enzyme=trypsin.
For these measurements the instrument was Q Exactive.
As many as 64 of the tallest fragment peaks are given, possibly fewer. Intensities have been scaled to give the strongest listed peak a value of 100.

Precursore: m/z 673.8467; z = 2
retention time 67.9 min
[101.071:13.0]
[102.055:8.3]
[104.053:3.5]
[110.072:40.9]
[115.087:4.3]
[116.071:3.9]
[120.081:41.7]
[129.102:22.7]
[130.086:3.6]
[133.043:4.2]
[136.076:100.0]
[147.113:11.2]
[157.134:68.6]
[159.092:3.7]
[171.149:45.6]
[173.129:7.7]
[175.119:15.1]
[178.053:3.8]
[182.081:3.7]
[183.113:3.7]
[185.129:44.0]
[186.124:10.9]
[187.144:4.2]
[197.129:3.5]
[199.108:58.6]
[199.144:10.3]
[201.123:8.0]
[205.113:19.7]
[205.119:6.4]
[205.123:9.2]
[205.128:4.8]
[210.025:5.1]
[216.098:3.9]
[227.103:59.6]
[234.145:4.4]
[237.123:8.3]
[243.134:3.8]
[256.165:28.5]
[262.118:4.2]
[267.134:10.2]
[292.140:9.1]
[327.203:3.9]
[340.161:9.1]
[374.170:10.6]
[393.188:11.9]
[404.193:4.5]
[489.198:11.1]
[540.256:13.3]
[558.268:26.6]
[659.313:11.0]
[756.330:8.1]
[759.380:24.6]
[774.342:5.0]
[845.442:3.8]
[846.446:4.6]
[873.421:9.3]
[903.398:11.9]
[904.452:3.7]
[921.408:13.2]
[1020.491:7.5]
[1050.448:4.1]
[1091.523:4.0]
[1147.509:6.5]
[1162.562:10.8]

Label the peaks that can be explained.
147.113 y1 +K, 234.145 y2 +S, 759.380 y6, 873.421 y7 +N, 1020.491 y8 +F, 1091.523 y9 +A, 1162.562 y10 +A, 185.129 b2 +AI, 256.165 b3 +A, 327.203 b4 +A, 129.102 y1-H2O, 130.086 y1-NH3, 157.134 a2, 340.161 int. PNQ, 404.193 int. AAFN, 101.071 Q immonium, 120.081 F immonium, 159.092 W immonium

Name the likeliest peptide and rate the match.
AIAAFNPNQWSK (very high, 99%)

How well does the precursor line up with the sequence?
Compared with the calculated m/z (673.8462), the error amounts to +0.7 ppm.

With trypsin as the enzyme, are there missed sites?
Missed cleavages: none.

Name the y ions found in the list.
y1, y2, y6, y7, y8, y9 and y10.